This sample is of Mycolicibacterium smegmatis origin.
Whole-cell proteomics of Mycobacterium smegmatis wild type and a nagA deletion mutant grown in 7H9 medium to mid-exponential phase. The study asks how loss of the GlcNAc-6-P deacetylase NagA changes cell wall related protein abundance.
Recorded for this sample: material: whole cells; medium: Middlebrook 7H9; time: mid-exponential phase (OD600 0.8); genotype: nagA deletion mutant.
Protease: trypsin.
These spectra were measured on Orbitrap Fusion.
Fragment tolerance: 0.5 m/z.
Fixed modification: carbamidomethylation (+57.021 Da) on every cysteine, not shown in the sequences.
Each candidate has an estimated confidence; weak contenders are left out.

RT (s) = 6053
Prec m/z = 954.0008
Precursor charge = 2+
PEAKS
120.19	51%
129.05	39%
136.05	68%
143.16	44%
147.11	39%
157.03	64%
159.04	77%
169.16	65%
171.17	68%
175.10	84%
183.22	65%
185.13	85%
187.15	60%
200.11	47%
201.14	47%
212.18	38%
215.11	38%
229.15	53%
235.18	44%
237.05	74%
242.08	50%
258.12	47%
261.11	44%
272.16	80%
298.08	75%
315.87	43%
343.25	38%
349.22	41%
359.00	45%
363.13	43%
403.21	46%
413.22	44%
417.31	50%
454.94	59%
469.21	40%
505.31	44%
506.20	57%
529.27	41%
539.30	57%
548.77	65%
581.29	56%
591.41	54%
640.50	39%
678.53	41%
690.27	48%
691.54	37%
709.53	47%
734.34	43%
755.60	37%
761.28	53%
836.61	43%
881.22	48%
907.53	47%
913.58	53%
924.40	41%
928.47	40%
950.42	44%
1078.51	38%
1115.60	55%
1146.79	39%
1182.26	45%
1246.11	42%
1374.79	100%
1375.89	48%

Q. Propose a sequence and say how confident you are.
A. GLASGFPLSGIAASSELMAK
Reliability: very high, 99%

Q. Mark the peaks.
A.
- F immonium, 120.19
- y1-H2O, 129.05
- a2, 143.16
- y1, 147.11
- b2, 171.17
- y2-H2O, 200.11
- b3, 242.08
- y3, 349.22
- y11^2, 539.30
- y5, 591.41
- y6, 678.53
- y8, 836.61
- y9, 907.53
- y14, 1374.79
- y14+i, 1375.89

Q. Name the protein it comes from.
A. (S)-3-amino-2-methylpropionate transaminase (MSMEI_2427, I7FBL3), residues 262 to 281.

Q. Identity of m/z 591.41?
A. m/z 591.41 = y5; the last 5 residues (ELMAK), charge 1+.

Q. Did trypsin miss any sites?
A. No.

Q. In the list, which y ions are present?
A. y1, y3, y5, y6, y8, y9, y11 and y14.